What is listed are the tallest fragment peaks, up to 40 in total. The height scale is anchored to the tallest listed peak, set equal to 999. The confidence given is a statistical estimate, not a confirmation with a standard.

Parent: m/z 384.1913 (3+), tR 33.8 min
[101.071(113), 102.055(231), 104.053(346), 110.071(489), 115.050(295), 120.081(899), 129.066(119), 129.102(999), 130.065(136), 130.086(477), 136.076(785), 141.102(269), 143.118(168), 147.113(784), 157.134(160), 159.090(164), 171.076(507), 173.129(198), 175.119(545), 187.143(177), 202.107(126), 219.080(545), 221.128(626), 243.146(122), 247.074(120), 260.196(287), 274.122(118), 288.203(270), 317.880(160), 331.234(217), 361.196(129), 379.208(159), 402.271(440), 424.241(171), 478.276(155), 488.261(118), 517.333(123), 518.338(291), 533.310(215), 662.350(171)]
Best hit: DMK[+114.0429]EMAALK
Certainty: 0.99
Elemental formula: C47H83N13O16S2
Matched intensity: 40%
Bond coverage: 7 of 8
Annotation: {"imm(E)": 102.055, "imm(M)": 104.053, "y1-H2O+": 129.102, "y1-NH3+": 130.086, "y1+": 147.113, "a2+": 219.080, "b2+": 247.074, "y2+": 260.196, "int MAA": 274.122, "y3+": 331.234, "y4+": 402.271, "y5+": 533.310, "y6+": 662.350}

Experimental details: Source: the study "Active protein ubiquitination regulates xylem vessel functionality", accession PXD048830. Derived from Arabidopsis thaliana. Recorded for this sample: material: seedling; treatment: dexamethasone (DEX); dose: 10 uM; time: 6 h; medium: Murashige and Skoog medium; extract: ubiquitin remnant (K-ε-GG) peptide immunoprecipitation. Protein digestion was performed with trypsin. Mass spectrometer: Q Exactive Plus. Fragmentation method: HCD.